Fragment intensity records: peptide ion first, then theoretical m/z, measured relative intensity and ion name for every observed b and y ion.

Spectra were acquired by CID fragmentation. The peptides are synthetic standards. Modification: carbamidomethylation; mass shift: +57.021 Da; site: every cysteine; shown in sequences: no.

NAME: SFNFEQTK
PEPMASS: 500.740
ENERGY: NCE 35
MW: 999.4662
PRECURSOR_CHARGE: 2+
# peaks
mz=147.113 int=14 "y1"
mz=235.108 int=257 "b2"
mz=248.160 int=52 "y2"
mz=326.669 int=1 "y5++"
mz=349.151 int=60 "b3"
mz=376.219 int=57 "y3"
mz=383.690 int=86 "y6++"
mz=457.224 int=46 "y7++"
mz=496.219 int=3 "b4"
mz=505.262 int=4 "y4"
mz=625.262 int=28 "b5"
mz=652.330 int=271 "y5"
mz=753.320 int=27 "b6"
mz=766.373 int=999 "y6"
mz=854.368 int=61 "b7"
mz=913.441 int=4 "y7"

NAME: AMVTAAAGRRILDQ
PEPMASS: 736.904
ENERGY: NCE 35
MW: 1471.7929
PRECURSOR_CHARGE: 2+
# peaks
mz=262.103 int=2 "y2"
mz=302.153 int=2 "b3"
mz=375.187 int=3 "y3"
mz=403.201 int=3 "b4"
mz=415.221 int=1 "b9++"
mz=429.251 int=2 "y7++"
mz=464.770 int=1 "y8++"
mz=474.238 int=4 "b5"
mz=488.271 int=1 "y4"
mz=493.272 int=17 "b10++"
mz=500.288 int=5 "y9++"
mz=535.807 int=3 "y10++"
mz=545.275 int=6 "b6"
mz=549.814 int=10 "b11++"
mz=586.331 int=6 "y11++"
mz=606.356 int=37 "b12++"
mz=616.312 int=14 "b7"
mz=635.865 int=5 "y12++"
mz=644.373 int=10 "y5"
mz=663.869 int=999 "b13++"
mz=673.334 int=154 "b8"
mz=701.385 int=8 "y13++"
mz=800.474 int=2 "y6"
mz=829.435 int=7 "b9"
mz=857.495 int=2 "y7"
mz=928.532 int=2 "y8"
mz=985.536 int=2 "b10"
mz=999.569 int=1 "y9"
mz=1070.607 int=1 "y10"
mz=1098.620 int=1 "b11"
mz=1171.654 int=1 "y11"
mz=1211.704 int=1 "b12"
mz=1326.731 int=6 "b13"

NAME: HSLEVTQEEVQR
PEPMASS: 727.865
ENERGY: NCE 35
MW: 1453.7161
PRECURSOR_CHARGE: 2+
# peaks
mz=225.098 int=190 "b2"
mz=303.178 int=81 "y2"
mz=338.182 int=122 "b3"
mz=398.203 int=26 "b7++"
mz=402.246 int=105 "y3"
mz=467.225 int=213 "b4"
mz=494.757 int=32 "y8++"
mz=527.246 int=27 "b9++"
mz=531.289 int=158 "y4"
mz=559.278 int=41 "y9++"
mz=566.293 int=414 "b5"
mz=615.820 int=55 "y10++"
mz=660.331 int=270 "y5"
mz=667.341 int=322 "b6"
mz=788.390 int=265 "y6"
mz=795.400 int=93 "b7"
mz=889.437 int=999 "y7"
mz=924.442 int=152 "b8"
mz=988.506 int=454 "y8"
mz=1053.485 int=113 "b9"
mz=1117.548 int=585 "y9"
mz=1152.553 int=88 "b10"
mz=1230.632 int=767 "y10"
mz=1280.612 int=65 "b11"
mz=1317.664 int=550 "y11"

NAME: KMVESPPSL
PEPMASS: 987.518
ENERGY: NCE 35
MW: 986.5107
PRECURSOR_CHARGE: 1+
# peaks
mz=316.187 int=86 "y3"
mz=359.211 int=18 "b3"
mz=413.239 int=999 "y4"
mz=488.254 int=74 "b4"
mz=500.271 int=142 "y5"
mz=575.286 int=258 "b5"
mz=629.314 int=8 "y6"
mz=672.339 int=112 "b6"
mz=728.383 int=44 "y7"
mz=769.391 int=37 "b7"
mz=856.423 int=161 "b8"
mz=859.423 int=35 "y8"

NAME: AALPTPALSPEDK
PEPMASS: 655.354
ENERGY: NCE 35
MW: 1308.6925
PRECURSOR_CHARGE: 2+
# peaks
mz=256.166 int=63 "b3"
mz=262.140 int=8 "y2"
mz=353.218 int=4 "b4"
mz=380.198 int=2 "y7++"
mz=391.182 int=2 "y3"
mz=428.724 int=64 "y8++"
mz=454.266 int=34 "b5"
mz=479.248 int=7 "y9++"
mz=488.235 int=60 "y4"
mz=527.774 int=999 "y10++"
mz=551.319 int=4 "b6"
mz=575.267 int=90 "y5"
mz=584.316 int=407 "y11++"
mz=619.835 int=7 "y12++"
mz=622.356 int=13 "b7"
mz=688.351 int=15 "y6"
mz=735.440 int=47 "b8"
mz=759.388 int=6 "y7"
mz=822.472 int=44 "b9"
mz=856.441 int=205 "y8"
mz=919.525 int=1 "b10"
mz=957.489 int=21 "y9"
mz=1048.567 int=5 "b11"
mz=1054.542 int=463 "y10"
mz=1163.594 int=6 "b12"
mz=1167.626 int=8 "y11"
mz=1238.663 int=1 "y12"

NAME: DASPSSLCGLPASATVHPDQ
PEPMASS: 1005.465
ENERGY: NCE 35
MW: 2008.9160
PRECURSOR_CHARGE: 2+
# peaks
mz=359.156 int=23 "y3"
mz=371.156 int=1 "b4"
mz=458.188 int=7 "b5"
mz=496.215 int=49 "y4"
mz=545.220 int=14 "b6"
mz=568.291 int=2 "y11++"
mz=595.283 int=17 "y5"
mz=596.801 int=3 "y12++"
mz=658.304 int=42 "b7"
mz=676.817 int=6 "y13++"
mz=696.331 int=98 "y6"
mz=733.359 int=6 "y14++"
mz=767.368 int=60 "y7"
mz=818.335 int=54 "b8"
mz=820.391 int=10 "y16++"
mz=826.391 int=10 "b17++"
mz=854.400 int=118 "y8"
mz=868.917 int=662 "y17++"
mz=875.356 int=49 "b9"
mz=912.433 int=226 "y18++"
mz=925.437 int=26 "y9"
mz=932.431 int=124 "b19++"
mz=947.952 int=74 "y19++"
mz=988.440 int=513 "b10"
mz=1022.490 int=999 "y10"
mz=1085.493 int=8 "b11"
mz=1135.574 int=43 "y11"
mz=1156.530 int=50 "b12"
mz=1192.596 int=134 "y12"
mz=1243.562 int=28 "b13"
mz=1314.599 int=52 "b14"
mz=1352.626 int=146 "y13"
mz=1415.647 int=9 "b15"
mz=1465.710 int=26 "y14"
mz=1514.716 int=31 "b16"
mz=1552.742 int=19 "y15"
mz=1639.774 int=6 "y16"
mz=1651.774 int=23 "b17"
mz=1736.827 int=4 "y17"
mz=1863.854 int=2 "b19"

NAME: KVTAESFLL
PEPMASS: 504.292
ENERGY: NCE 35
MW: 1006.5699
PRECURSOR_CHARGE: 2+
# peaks
mz=228.171 int=26 "b2"
mz=245.186 int=346 "y2"
mz=265.153 int=1 "b5++"
mz=329.218 int=64 "b3"
mz=382.203 int=80 "b7++"
mz=392.254 int=42 "y3"
mz=400.255 int=98 "b4"
mz=438.745 int=795 "b8++"
mz=479.286 int=365 "y4"
mz=529.298 int=443 "b5"
mz=608.329 int=83 "y5"
mz=616.330 int=60 "b6"
mz=679.366 int=68 "y6"
mz=763.398 int=784 "b7"
mz=780.414 int=65 "y7"
mz=876.483 int=999 "b8"
mz=879.482 int=7 "y8"